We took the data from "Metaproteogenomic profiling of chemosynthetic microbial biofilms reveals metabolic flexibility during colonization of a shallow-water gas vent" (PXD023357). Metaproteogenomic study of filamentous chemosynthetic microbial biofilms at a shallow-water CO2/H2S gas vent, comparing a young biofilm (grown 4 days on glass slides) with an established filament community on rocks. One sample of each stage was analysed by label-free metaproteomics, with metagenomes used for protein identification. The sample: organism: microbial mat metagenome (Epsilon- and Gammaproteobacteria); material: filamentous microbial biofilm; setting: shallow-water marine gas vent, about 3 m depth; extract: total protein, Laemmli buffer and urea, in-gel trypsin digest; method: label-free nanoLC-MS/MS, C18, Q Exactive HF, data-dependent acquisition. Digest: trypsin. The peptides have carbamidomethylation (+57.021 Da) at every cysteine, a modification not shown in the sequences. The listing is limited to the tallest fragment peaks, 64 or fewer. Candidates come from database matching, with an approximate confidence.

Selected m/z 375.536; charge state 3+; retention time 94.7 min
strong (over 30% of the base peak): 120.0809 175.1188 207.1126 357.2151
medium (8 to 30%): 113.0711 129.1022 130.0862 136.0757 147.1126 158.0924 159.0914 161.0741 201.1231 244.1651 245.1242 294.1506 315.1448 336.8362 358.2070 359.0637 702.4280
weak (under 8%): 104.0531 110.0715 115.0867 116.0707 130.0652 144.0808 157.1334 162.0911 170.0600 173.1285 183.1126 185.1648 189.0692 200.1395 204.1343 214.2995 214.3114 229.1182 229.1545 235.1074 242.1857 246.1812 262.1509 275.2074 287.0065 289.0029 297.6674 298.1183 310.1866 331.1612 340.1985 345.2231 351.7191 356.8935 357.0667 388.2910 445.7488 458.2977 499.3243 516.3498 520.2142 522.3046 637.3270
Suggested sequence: SFGMWQLKK (confidence 99%)
PTMs: none
Elemental formula: C53H81N13O12S
Explained intensity: 33%
Bond coverage: 6 of 8
Fragment ions: 104.0531 is immonium M, 120.0809 is immonium F, 129.1022 is y1-H2O, 130.0862 is y1-NH3, 147.1126 is y1, 159.0914 is immonium W, 207.1126 is a2, 235.1074 is b2, 275.2074 is y2, 351.7191 is y5++, 388.2910 is y3, 445.7488 is y7++, 499.3243 is y4-NH3, 516.3498 is y4, 702.4280 is y5